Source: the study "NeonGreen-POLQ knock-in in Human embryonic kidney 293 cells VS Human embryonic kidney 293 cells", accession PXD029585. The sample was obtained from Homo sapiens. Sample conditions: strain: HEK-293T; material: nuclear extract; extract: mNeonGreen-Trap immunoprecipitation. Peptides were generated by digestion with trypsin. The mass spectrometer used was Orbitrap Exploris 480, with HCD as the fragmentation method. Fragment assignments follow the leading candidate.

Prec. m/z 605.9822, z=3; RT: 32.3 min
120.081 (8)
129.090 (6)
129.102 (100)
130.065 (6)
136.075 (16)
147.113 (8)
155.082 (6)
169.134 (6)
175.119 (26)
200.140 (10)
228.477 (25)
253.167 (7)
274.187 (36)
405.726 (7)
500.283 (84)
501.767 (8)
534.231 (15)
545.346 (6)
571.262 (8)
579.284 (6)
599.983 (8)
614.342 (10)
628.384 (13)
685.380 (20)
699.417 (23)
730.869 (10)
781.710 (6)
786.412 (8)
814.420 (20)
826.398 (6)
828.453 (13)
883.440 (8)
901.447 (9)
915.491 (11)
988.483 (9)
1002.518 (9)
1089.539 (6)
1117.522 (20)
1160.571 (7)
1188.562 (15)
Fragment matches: 175.12: y1, 274.19: y2, 500.28: y4, 628.38: y5, 699.42: y6, 828.45: y7, 915.49: y8, 1002.52: y9, 501.77: y9++, 614.34: b5, 685.38: b6, 814.42: b7, 901.45: b8, 988.48: b9, 1117.52: b10, 1188.56: b11, 405.73: y7-H2O++, 253.17: b2-NH3, 883.44: b8-H2O, 1089.54: a10, 1160.57: a11, 599.98: parent-H2O+++, 200.14: internal-AK
Assignment: IRGWTAESSEAKPEVR
Probability correct: 99%
Alternative assignments: nothing close
Formula: C78H126N24O26
Error: -1.5 ppm
Intensity explained: 60%
Bond coverage: 10 of 15
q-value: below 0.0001
Taxon: Homo sapiens
Observed mass: 1814.925 Da